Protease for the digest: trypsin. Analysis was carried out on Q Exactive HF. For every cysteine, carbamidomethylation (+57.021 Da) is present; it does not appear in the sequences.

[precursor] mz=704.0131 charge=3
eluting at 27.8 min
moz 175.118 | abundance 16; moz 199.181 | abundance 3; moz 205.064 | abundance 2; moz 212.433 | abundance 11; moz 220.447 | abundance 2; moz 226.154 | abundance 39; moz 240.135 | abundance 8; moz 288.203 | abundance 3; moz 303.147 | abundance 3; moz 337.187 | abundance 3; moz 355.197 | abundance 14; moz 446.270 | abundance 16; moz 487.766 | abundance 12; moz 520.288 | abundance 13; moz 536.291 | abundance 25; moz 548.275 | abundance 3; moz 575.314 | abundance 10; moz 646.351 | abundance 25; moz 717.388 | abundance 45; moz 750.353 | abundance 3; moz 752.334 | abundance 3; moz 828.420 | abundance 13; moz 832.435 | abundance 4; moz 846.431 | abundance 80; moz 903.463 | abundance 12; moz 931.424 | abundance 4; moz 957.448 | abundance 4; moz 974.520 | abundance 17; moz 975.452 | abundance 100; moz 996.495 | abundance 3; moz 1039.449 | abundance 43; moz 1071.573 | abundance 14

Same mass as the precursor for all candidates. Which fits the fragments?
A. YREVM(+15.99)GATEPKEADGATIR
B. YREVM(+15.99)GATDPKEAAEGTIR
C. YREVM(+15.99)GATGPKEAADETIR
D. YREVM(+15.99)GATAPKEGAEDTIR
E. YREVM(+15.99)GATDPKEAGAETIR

Chosen: B (YREVM(+15.99)GATDPKEAAEGTIR).

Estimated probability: 99%
Labelled peaks:
975.452	b9-CH4SO
846.431	y8
717.388	y7
1039.449	b9
226.154	internal-PK
536.291	y10++
646.351	y6
974.520	y9
175.118	y1
446.270	y4
355.197	internal-PKE
1071.573	y10
520.288	a4
828.420	y8-H2O
487.766	y9++
575.314	y5
337.187	internal-PKE-H2O
548.275	b4
752.334	b6
303.147	b2-NH3
288.203	y2
205.064	internal-M(+15.99)G